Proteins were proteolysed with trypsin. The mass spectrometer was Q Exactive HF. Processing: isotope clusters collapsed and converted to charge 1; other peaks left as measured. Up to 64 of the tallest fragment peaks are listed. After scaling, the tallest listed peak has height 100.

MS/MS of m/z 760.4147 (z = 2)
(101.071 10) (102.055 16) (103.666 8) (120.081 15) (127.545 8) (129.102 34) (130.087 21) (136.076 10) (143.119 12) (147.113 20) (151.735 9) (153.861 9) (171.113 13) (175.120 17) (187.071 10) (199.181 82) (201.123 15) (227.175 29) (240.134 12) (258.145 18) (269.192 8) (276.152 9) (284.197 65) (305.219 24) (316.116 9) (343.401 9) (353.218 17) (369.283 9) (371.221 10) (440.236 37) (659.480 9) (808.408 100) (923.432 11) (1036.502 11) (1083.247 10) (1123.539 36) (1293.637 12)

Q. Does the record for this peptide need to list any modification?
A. Modifications to report: none.

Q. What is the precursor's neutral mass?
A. 1518.815 Da, found by subtracting 1.00728 from the m/z and multiplying the difference by 2.

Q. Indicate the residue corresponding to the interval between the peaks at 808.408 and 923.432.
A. The difference is 115.024, which corresponds to aspartate (D), residue mass 115.027.

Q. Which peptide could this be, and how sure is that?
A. IIGLSIDPVGDHQR
Confidence: confident
Also possible: none found

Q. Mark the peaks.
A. 175.120 (y1), 440.236 (y3), 808.408 (y7), 923.432 (y8), 1036.502 (y9), 1123.539 (y10), 1293.637 (y12), 227.175 (b2), 284.197 (b3), 199.181 (a2), 143.119 (internal IG-CO), 171.113 (internal IG), 201.123 (internal LS), 240.134 (internal GLS-H2O), 258.145 (internal GLS), 101.071 (immonium Q)

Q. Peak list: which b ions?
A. b2 and b3.

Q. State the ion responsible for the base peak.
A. The peak at m/z 808.408 is the ion y7, which here means the last 7 residues (PVGDHQR), charge 1+.

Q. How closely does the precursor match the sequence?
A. Using the theoretical m/z of 760.4150, one obtains an error of -0.4 ppm.